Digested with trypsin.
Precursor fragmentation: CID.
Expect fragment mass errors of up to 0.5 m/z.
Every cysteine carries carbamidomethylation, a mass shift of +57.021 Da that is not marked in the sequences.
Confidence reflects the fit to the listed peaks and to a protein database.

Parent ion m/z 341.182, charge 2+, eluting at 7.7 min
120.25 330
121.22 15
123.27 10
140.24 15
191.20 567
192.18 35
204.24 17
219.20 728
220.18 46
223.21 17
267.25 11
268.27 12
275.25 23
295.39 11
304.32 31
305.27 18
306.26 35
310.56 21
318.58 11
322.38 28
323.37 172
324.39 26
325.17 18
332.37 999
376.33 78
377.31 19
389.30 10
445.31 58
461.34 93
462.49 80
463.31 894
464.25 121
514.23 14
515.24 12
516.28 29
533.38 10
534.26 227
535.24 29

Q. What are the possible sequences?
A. AFSTAGK - 98%

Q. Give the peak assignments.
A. {"332.37": "prec-H2O 2+", "463.31": "y5", "219.20": "b2", "191.20": "a2", "120.25": "F immonium", "464.25": "y5 iso1", "376.33": "y4", "445.31": "y5-H2O", "306.26": "b3", "275.25": "y3", "377.31": "y4 iso1"}